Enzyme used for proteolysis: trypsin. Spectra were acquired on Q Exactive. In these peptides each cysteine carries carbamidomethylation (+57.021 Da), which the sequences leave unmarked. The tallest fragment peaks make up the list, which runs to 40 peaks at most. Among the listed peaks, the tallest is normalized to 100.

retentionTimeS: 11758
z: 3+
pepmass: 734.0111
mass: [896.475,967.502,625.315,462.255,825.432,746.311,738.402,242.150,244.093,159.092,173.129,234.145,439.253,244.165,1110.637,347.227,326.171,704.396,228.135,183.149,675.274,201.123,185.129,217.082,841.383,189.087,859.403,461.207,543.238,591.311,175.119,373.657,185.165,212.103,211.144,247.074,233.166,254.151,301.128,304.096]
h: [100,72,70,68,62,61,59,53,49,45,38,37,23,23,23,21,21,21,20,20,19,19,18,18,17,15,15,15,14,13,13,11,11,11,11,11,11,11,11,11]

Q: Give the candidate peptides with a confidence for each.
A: SEWNSAAIAGDMAASLYDLSK, probability 99%

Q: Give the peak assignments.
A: 159.09 -> W immonium; 173.13 -> internal SL-CO; 185.13 -> internal AI; 189.09 -> a2; 201.12 -> internal SL; 217.08 -> b2; 234.15 -> y2; 242.15 -> internal IAG; 244.09 -> internal AGD; 247.07 -> internal DM; 301.13 -> internal WN; 304.10 -> internal GDM; 347.23 -> y3; 462.26 -> y4; 625.32 -> y5; 675.27 -> b6; 738.40 -> y6; 746.31 -> b7; 825.43 -> y7; 841.38 -> b8-H2O; 859.40 -> b8; 896.48 -> y8; 967.50 -> y9

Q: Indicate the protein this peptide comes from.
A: Bifunctional chorismate mutase/prephenate dehydratase (pheA, Q9HZ67), residues 232 to 252.